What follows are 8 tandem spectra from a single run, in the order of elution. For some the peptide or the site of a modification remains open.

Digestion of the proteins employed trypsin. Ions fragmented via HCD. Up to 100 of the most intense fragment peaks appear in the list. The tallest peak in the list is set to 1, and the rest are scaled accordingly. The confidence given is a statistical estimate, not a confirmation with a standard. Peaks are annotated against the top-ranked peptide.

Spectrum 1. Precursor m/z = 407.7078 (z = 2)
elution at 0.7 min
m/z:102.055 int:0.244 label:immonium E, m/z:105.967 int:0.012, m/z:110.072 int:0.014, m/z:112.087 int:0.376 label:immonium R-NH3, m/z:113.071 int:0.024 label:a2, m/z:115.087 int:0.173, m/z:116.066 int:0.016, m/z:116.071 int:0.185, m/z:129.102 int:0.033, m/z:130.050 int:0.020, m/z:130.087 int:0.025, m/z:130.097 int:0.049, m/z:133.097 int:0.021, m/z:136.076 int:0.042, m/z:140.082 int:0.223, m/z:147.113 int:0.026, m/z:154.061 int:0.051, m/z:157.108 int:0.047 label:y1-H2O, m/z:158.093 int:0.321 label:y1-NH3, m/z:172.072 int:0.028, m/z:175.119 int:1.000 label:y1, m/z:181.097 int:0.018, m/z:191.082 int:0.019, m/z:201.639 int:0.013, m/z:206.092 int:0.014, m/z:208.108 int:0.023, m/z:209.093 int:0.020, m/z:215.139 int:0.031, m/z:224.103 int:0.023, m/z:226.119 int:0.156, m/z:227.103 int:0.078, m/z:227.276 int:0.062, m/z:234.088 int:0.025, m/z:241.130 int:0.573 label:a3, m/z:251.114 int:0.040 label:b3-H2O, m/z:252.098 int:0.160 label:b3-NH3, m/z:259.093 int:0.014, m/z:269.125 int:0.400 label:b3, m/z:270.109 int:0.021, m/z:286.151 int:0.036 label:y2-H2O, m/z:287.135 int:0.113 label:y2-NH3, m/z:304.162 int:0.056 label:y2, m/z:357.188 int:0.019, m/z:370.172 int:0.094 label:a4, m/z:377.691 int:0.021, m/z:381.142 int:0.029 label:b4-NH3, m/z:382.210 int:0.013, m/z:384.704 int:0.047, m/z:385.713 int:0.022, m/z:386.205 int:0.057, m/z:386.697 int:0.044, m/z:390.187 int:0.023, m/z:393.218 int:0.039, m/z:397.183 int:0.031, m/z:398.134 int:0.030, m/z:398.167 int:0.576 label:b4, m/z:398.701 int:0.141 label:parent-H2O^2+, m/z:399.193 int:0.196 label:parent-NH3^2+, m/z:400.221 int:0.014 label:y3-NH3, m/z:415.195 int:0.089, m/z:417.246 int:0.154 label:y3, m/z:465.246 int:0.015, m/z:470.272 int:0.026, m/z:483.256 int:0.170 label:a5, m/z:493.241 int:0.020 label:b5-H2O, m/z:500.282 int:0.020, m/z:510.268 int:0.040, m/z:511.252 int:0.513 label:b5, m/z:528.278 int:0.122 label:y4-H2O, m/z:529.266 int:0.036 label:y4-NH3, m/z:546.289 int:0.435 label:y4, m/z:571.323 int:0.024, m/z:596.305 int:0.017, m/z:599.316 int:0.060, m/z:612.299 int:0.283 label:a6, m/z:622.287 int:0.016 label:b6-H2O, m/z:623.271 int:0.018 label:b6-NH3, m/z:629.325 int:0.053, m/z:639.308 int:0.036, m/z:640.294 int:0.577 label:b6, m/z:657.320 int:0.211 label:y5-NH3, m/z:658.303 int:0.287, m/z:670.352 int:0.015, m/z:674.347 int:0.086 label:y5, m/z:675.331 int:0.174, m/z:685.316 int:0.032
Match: S(-h2o)AQELER
Conf.: highly likely, 90%
Molecular formula: C33H55N11O13 | Monoisotopic mass: 813.3981 Da | Precursor mass error: +3.6 ppm | Matched intensity: 73%

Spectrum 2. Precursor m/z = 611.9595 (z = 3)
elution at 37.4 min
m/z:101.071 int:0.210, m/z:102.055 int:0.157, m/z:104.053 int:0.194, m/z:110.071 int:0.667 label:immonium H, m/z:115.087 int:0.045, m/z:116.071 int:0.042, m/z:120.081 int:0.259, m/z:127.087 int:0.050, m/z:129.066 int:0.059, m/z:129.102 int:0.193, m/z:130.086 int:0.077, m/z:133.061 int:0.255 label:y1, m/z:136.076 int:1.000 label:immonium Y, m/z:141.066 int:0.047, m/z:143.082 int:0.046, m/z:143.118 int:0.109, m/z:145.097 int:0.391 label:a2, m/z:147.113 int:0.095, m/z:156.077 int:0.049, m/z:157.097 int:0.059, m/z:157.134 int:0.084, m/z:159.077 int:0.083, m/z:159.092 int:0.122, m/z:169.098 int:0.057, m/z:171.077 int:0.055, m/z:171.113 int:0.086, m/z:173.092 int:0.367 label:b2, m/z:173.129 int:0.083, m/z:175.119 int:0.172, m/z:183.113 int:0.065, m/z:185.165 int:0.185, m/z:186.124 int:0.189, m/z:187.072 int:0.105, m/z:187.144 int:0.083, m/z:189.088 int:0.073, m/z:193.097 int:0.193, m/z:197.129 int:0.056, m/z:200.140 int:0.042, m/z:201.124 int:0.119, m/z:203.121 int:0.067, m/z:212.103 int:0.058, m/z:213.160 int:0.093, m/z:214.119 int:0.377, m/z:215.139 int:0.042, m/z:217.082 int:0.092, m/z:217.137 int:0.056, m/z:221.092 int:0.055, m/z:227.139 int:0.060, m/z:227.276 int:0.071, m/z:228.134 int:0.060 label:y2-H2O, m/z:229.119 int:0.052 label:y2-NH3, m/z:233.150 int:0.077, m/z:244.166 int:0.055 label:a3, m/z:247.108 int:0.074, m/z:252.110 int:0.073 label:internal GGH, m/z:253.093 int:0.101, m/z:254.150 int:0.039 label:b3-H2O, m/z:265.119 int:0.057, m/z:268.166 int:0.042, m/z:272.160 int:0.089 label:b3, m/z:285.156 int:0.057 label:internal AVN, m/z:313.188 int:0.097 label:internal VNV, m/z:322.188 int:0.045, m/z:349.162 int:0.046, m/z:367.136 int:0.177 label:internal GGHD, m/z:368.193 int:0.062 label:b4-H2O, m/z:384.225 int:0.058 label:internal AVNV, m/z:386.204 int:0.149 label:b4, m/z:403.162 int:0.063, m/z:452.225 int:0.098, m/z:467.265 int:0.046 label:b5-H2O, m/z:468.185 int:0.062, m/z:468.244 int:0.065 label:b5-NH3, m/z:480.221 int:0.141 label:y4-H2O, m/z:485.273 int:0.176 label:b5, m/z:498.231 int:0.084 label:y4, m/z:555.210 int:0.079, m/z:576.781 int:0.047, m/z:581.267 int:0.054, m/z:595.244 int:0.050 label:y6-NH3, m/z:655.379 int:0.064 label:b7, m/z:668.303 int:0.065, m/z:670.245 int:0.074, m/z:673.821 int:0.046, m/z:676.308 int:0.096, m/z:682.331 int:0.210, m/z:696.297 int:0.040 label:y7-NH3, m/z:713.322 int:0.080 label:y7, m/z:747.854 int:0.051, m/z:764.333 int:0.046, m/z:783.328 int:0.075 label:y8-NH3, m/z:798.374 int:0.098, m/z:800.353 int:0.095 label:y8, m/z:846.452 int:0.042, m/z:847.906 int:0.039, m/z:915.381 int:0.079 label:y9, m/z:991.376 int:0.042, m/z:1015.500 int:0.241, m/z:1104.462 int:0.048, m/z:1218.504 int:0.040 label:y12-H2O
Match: TAVNVIGYTDSTGGHDLN
Conf.: almost certain, 99%
Molecular formula: C77H120N22O30 | Monoisotopic mass: 1832.8541 Da | Precursor mass error: +1.4 ppm | Matched intensity: 42% | Specificity: one end was not made by the enzyme

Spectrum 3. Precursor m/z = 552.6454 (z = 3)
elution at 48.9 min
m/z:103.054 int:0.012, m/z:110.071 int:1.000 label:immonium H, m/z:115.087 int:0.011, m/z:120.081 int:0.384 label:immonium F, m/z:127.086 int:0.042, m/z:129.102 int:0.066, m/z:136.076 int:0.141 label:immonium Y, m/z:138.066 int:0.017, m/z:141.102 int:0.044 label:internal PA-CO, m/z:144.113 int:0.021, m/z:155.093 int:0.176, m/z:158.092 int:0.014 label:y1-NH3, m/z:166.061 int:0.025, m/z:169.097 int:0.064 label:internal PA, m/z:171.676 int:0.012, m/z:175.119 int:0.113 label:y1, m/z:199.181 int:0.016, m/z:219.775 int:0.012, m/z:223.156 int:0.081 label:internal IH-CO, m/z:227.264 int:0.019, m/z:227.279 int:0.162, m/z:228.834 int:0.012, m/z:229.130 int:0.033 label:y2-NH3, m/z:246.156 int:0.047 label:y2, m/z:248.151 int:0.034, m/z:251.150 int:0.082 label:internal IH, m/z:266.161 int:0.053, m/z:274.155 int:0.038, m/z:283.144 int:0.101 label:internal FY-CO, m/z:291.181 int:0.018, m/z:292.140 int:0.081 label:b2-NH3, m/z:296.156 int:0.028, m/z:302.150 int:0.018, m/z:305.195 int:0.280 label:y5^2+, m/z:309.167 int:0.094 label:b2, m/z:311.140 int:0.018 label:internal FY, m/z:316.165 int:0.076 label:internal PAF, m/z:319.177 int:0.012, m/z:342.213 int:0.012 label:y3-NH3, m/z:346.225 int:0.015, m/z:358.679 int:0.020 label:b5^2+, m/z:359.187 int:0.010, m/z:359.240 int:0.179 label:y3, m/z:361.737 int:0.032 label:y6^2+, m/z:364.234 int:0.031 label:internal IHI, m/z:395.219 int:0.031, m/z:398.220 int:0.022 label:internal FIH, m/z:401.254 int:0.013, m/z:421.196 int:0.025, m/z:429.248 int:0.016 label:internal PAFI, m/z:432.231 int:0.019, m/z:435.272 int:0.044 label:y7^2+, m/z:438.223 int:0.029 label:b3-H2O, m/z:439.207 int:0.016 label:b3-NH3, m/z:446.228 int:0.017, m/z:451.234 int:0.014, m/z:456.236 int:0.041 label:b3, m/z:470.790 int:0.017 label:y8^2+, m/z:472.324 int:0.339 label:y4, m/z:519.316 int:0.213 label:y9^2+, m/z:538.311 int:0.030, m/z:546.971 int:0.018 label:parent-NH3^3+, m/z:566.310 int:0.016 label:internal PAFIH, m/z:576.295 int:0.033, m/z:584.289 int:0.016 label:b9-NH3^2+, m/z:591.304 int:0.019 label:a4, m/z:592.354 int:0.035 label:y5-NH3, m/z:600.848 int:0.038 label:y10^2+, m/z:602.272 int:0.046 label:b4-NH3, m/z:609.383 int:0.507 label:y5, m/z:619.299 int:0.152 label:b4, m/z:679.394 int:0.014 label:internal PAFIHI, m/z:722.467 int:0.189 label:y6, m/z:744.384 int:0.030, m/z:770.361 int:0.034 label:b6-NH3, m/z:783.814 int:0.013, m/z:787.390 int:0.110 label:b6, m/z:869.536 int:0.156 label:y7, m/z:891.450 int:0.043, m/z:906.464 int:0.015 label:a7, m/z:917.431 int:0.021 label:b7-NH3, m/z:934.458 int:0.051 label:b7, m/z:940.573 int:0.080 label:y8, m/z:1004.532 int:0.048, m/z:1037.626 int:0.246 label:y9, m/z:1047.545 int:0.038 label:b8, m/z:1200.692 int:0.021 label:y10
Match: (carb)-HKFYPAFIHILAR
Conf.: more likely than not, 65%
Competing matches: HK(carb)FYPAFIHILAR - less likely, 25%

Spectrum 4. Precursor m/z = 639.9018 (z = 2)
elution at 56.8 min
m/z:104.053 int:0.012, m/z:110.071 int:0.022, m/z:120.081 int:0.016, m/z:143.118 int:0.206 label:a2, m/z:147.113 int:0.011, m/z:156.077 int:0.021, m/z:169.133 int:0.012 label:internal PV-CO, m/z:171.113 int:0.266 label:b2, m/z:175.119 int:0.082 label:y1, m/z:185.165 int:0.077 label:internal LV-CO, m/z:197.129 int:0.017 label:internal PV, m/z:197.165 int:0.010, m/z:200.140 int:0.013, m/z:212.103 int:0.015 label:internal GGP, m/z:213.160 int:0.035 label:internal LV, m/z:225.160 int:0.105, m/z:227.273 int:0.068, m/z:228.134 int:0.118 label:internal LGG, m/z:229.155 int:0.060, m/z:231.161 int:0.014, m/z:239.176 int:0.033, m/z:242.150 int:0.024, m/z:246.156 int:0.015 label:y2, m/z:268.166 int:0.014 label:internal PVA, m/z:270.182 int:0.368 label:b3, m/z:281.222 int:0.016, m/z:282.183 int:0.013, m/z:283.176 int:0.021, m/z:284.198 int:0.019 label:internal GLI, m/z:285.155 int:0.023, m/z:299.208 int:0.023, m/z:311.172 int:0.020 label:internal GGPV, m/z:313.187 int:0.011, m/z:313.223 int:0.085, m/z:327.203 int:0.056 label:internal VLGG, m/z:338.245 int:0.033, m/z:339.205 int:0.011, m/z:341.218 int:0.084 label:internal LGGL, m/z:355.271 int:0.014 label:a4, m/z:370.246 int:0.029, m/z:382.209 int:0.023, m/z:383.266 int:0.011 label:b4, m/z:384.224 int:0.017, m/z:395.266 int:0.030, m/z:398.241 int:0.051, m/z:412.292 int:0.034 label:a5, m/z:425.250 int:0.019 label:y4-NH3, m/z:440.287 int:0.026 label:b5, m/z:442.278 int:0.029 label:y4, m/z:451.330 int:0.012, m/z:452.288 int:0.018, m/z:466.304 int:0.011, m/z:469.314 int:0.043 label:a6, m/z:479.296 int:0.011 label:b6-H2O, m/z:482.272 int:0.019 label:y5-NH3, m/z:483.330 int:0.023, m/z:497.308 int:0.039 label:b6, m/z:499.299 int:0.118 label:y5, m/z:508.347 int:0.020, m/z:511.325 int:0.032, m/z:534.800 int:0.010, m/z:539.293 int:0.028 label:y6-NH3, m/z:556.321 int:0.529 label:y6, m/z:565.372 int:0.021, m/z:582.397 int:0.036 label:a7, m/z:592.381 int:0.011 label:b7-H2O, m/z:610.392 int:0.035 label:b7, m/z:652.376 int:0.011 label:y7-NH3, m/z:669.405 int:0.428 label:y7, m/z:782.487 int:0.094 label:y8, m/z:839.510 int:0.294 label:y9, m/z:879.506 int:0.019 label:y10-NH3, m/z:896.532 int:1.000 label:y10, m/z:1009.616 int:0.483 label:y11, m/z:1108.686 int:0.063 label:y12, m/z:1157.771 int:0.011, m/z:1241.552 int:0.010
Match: GLVLGGLIGGPVAR
Conf.: almost certain, 99%
Molecular formula: C58H103N17O15 | Monoisotopic mass: 1277.7820 Da | Precursor mass error: +5.5 ppm | Matched intensity: 83% | Specificity: one end was not made by the enzyme

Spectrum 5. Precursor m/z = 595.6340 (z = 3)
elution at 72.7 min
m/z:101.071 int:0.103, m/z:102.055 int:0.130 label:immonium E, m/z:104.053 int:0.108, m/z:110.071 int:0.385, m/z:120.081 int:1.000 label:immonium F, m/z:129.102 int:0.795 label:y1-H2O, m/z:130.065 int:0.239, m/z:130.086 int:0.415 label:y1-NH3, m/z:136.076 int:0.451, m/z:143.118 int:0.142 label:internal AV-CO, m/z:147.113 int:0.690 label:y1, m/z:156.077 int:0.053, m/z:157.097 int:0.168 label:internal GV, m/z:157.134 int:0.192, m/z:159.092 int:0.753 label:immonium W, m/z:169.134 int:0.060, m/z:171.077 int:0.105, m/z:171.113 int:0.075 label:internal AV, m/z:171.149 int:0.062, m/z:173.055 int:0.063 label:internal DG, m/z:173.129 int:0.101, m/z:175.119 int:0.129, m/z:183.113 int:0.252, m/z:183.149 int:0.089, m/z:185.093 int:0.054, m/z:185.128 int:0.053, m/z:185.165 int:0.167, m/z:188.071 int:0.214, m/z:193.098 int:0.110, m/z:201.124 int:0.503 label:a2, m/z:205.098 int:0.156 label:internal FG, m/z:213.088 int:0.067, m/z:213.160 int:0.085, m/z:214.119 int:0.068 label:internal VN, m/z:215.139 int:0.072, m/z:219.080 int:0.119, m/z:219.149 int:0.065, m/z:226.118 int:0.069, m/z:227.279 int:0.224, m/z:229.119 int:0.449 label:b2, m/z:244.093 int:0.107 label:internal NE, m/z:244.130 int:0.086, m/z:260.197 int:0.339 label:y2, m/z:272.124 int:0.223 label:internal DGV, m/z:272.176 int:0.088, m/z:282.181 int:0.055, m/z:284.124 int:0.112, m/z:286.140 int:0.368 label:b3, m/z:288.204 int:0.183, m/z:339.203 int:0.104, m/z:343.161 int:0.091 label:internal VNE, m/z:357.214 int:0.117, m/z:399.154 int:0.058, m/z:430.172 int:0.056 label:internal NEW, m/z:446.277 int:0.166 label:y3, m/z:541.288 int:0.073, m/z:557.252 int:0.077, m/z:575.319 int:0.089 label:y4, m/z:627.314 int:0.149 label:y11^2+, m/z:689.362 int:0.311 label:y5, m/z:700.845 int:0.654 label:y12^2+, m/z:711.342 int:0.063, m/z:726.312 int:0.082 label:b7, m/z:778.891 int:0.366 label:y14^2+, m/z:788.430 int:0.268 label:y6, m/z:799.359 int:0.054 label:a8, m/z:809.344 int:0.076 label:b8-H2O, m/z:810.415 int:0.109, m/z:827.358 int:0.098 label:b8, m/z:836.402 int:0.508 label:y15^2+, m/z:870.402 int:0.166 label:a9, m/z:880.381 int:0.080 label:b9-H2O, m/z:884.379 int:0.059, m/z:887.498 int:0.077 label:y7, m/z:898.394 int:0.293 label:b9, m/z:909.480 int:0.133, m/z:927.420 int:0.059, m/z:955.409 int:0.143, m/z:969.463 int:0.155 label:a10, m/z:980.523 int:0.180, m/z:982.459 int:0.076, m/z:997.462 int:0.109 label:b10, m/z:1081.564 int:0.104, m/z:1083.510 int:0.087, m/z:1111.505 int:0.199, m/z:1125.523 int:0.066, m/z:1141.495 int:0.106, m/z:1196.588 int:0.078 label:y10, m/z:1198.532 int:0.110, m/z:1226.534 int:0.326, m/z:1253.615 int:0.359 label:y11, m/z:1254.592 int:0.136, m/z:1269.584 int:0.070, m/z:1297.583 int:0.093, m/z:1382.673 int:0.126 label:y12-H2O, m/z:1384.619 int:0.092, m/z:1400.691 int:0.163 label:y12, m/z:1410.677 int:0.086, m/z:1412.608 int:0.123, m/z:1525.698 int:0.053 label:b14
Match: IDGVFGDTAVVNEWLK plus a sodium ion in place of a proton (+21.982 Da), site not determined
Conf.: highly likely, 90%

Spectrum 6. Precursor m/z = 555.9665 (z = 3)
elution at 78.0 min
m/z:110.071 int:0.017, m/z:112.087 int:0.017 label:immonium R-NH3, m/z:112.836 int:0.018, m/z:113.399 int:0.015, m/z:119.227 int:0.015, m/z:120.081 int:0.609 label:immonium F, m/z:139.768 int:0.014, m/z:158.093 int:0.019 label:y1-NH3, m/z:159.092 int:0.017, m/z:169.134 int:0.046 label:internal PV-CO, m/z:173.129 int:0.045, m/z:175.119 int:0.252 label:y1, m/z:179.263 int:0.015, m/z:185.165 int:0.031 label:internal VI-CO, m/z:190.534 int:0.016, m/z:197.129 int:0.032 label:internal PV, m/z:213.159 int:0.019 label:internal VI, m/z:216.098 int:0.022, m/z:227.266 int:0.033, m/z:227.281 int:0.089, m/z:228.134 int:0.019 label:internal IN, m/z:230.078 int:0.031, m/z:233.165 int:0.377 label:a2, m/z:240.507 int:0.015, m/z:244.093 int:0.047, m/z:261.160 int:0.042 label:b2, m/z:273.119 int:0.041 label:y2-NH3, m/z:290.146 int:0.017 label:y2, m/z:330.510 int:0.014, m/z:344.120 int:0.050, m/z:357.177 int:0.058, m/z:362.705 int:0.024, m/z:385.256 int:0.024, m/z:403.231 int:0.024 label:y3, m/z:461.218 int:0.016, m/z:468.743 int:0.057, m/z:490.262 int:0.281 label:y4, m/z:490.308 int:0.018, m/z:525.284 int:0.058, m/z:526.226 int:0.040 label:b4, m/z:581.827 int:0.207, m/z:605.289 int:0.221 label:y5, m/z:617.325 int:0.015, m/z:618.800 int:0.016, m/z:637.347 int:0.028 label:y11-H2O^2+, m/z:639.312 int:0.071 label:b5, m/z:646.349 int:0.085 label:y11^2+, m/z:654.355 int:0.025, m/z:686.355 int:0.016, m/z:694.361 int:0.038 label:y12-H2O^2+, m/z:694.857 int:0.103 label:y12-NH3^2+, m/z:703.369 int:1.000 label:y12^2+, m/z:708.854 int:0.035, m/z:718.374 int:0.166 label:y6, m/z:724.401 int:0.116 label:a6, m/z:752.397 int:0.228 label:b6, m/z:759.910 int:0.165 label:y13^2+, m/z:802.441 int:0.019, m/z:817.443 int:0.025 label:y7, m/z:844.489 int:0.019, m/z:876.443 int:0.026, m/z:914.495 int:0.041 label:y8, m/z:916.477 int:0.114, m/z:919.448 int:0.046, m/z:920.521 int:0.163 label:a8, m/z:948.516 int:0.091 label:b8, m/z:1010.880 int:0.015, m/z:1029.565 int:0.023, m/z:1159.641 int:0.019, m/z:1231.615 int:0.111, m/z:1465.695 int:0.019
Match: FINELLPVIDSLDR plus a sodium ion in place of a proton (+21.982 Da), site not determined
Conf.: highly likely, 90%

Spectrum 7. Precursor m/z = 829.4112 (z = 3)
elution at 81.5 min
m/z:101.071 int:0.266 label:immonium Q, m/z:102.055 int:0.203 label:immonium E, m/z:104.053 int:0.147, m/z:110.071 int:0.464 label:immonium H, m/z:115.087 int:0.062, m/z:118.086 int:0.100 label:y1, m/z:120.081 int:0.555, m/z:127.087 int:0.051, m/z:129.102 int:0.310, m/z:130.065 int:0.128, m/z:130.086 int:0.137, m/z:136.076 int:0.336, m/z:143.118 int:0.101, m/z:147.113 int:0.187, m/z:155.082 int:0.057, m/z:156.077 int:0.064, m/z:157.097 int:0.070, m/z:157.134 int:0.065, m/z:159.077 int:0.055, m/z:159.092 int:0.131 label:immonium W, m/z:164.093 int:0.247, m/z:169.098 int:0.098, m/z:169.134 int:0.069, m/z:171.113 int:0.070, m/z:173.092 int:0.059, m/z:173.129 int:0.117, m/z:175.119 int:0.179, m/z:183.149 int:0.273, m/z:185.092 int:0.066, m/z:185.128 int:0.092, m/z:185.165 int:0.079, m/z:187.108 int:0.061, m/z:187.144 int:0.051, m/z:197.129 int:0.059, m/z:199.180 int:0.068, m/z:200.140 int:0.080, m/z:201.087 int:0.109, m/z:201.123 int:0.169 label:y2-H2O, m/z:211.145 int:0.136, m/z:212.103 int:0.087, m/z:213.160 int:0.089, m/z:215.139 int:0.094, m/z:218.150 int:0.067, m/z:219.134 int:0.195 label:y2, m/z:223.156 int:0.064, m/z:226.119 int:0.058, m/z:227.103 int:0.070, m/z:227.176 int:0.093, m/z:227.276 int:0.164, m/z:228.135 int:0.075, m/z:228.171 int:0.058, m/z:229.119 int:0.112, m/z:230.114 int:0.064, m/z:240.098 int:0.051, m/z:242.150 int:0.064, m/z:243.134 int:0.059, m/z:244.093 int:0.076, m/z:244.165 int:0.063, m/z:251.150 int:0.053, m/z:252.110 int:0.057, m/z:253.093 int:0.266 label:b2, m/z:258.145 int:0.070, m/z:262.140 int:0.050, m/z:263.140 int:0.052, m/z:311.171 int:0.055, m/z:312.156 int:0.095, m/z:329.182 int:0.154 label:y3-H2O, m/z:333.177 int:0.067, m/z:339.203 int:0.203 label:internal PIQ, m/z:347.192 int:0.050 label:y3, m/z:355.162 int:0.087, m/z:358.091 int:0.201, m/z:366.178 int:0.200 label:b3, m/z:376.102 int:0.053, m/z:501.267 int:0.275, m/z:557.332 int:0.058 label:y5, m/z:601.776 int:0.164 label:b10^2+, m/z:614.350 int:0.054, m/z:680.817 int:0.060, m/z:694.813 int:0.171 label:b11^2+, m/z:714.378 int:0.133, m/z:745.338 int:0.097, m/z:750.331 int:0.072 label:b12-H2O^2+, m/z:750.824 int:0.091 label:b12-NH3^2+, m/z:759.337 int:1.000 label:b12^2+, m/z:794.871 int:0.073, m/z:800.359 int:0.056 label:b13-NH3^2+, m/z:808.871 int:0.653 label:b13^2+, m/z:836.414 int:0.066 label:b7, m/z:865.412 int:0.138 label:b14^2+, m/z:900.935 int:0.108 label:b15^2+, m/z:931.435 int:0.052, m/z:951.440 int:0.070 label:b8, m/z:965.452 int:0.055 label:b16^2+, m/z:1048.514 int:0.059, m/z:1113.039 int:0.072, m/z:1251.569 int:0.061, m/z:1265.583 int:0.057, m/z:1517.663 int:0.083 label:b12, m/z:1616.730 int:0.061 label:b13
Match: DHLLDELDHNWEVLAEPIQTV
Conf.: almost certain, 99%
Molecular formula: C111H168N28O37 | Monoisotopic mass: 2485.2125 Da | Precursor mass error: -0.3 ppm | Matched intensity: 41% | Specificity: one end was not made by the enzyme

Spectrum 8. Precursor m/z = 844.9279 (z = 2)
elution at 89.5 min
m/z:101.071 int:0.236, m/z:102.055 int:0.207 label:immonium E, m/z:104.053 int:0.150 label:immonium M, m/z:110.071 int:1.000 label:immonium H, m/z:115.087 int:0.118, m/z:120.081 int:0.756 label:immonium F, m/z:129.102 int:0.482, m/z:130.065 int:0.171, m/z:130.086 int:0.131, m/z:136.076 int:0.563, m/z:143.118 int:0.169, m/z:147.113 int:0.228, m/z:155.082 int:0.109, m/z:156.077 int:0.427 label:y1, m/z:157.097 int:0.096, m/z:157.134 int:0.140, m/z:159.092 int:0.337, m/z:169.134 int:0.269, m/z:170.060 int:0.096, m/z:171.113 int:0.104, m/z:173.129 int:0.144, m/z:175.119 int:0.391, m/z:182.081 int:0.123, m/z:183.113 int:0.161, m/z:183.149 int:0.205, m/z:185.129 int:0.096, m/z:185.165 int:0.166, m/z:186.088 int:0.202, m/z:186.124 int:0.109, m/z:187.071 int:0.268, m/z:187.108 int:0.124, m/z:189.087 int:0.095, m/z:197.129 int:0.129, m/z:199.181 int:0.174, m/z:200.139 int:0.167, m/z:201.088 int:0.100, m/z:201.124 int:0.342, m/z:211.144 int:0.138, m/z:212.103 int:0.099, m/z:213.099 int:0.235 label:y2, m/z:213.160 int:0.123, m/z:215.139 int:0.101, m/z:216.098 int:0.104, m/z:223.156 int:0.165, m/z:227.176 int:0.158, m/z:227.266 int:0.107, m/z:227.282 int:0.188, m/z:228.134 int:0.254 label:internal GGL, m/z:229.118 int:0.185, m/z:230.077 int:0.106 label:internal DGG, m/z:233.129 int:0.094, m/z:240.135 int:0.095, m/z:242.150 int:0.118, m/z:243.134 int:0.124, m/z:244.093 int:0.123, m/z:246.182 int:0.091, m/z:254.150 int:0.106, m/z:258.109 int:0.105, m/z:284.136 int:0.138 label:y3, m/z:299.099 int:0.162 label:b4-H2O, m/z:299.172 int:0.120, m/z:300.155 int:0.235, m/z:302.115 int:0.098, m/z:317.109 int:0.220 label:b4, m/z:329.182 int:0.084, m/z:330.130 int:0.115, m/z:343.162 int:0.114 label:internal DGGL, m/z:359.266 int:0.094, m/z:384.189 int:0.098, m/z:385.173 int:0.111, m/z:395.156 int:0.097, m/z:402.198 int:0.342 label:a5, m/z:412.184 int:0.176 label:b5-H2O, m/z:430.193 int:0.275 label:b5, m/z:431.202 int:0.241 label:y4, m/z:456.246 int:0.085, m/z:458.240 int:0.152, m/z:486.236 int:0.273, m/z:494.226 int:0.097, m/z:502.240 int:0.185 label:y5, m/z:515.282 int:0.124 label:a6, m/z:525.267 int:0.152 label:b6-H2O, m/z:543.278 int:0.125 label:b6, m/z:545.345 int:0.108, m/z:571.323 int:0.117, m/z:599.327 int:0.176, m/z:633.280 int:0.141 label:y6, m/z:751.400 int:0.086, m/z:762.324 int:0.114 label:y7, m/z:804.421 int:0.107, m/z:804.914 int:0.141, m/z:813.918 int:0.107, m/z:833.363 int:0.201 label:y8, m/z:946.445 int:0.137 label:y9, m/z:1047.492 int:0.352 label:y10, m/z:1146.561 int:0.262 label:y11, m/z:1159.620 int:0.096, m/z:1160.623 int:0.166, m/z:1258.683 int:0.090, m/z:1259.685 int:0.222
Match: SDGGLLVTLAEMAFAGH
Conf.: highly likely, 90%
Molecular formula: C74H117N19O24S | Monoisotopic mass: 1687.8240 Da | Precursor mass error: +10.2 ppm | Matched intensity: 36% | Specificity: one end was not made by the enzyme